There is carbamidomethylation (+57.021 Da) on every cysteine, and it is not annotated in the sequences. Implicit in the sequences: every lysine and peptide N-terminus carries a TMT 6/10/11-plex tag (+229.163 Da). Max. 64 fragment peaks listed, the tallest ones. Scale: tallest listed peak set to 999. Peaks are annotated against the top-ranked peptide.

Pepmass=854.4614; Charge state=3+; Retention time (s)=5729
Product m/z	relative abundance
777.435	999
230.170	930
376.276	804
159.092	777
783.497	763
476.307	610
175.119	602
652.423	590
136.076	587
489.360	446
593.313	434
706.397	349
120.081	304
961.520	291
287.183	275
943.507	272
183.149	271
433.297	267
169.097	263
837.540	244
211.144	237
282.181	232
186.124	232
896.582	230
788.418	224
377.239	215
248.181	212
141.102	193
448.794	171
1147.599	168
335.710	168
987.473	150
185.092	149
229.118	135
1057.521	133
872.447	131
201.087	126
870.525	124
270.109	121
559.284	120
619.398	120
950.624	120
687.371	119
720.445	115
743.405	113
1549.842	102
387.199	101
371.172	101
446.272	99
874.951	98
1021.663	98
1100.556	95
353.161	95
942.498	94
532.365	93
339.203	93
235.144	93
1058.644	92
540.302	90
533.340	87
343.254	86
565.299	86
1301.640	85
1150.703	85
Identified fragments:
376.276: y1
433.297: y2
532.365: y3
619.398: y4
720.445: y5
1058.644: y8
377.239: b1
540.302: b2
687.371: b3
788.418: b4
942.498: b6
1057.521: b7
270.109: int(PGD)
339.203: int(PIQ)
120.081: imm. F
136.076: imm. Y
230.170: cleaved tag
Suggested sequence: FYFTPGDLGFEPIQTSVGK (confident, 99%)
Mods: only the fixed ones
Calculated mass: 2560.3619 Da
Mass error: +0.2 ppm
Matched intensity: 28%
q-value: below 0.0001
Neutral mass: 2560.362 Da

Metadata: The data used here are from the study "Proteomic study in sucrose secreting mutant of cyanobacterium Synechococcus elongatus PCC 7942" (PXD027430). The sample is from Synechococcus elongatus PCC 7942 = FACHB-805. Conditions of this sample: strain: PCC 7942. Digestion protease: trypsin. Acquisition instrument: Q Exactive HF.